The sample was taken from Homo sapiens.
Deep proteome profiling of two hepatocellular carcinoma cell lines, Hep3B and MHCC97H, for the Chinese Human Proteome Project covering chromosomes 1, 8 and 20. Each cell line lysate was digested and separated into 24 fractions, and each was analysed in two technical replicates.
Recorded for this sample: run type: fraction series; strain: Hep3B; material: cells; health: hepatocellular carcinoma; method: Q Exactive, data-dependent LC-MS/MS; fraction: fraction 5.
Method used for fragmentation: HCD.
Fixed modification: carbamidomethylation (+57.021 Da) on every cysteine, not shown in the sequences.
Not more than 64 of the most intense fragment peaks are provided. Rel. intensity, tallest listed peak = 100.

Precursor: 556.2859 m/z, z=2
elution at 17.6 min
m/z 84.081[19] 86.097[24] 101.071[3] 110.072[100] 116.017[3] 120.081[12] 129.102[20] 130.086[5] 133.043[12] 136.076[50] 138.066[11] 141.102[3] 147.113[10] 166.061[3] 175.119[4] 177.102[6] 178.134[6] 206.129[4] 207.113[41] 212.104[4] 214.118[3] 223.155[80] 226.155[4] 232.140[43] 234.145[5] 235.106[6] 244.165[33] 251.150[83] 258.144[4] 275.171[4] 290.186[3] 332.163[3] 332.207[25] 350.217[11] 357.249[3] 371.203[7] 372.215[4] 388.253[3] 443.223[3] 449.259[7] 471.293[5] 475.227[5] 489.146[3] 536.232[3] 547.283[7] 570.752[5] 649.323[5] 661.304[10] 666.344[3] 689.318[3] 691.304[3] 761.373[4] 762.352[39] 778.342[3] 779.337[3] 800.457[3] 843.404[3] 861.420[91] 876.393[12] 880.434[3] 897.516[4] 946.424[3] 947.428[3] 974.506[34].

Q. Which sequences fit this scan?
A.
#1 HLVTWQDGR - 99%

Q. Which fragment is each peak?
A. 86.097 [L/I immonium], 101.071 [Q immonium], 110.072 [H immonium], 175.119 [y1], 223.155 [a2], 232.140 [y2], 251.150 [b2], 332.207 [b3-H2O], 350.217 [b3], 475.227 [y4], 547.283 [parent-H2O(2+)], 661.304 [y5], 762.352 [y6], 843.404 [y7-H2O], 861.420 [y7], 880.434 [b7], 974.506 [y8]

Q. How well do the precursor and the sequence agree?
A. theoretical_mz=556.2858; error=+0.2 ppm.